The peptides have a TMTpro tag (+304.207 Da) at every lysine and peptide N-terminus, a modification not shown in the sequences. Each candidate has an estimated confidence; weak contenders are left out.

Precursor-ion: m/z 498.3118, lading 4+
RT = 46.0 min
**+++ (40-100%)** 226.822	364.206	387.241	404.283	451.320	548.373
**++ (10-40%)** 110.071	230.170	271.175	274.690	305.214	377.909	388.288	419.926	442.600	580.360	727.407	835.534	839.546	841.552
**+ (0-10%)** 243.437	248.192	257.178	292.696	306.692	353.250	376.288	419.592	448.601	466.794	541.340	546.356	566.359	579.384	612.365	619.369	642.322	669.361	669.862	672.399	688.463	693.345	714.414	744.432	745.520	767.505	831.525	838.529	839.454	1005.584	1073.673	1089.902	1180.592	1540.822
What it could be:
* VHADKPSVPK	confident
Formula: C72[13C]21H155N17[15N]6O23; Calculated monoisotopic mass: 1989.2193 Da; Error: -0.6 ppm; Explained intensity: 60%; Precursor neutral mass: 1989.218 Da; Order not shown by the fragments: none
Marked peaks:
110.071  imm H
271.175  b2++
274.690  y2++
305.214  intact tag
306.692  b3++
364.206  b4++
376.288  a1+
387.241  b5+++
404.283  b1+
419.592  b6+++
419.926  b6+++ isotope
448.601  b7+++
451.320  y1+
541.340  b2+
548.373  y2+
580.360  b5++
619.369  internal ADK
672.399  b7++
727.407  b4+
831.525  y5+

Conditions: Digestion protease: trypsin. The instrument in this experiment was Orbitrap Fusion Lumos.